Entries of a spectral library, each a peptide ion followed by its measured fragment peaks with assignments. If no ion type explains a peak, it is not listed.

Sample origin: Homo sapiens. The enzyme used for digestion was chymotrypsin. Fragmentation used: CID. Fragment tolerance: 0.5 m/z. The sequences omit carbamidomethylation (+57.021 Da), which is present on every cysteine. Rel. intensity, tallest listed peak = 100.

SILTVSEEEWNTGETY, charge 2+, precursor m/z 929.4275
496.37   38 b5-H2O | 514.24   19 b5 | 684.32   43 y6 | 841.54   29 b8-H2O
859.52   26 b8 | 870.39   46 y7 | 970.39   31 b9-H2O | 988.49   31 b9
999.51   64 y8 | 1128.46   20 y9 | 1156.51   33 b10-H2O | 1174.52   28 b10
1270.65   18 b11-H2O | 1288.57   26 b11 | 1344.53   100 y11 | 1345.54   21 y11 M+1
1544.53   18 y13 | 1575.69   24 b14
Confidence: 0.99

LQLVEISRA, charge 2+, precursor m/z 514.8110
229.10   22 y2-NH3 | 242.18   58 b2 | 333.19   11 y3 | 355.25   23 b3
446.30   13 y4 | 454.38   22 b4 | 470.39   71 b8++ | 505.65   48 precursor-H2O++
575.27   37 y5 | 583.36   14 b5 | 674.33   53 y6 | 675.36   12 y6 M+1
787.45   100 y7 | 788.44   30 y7 M+1
Confidence: 0.99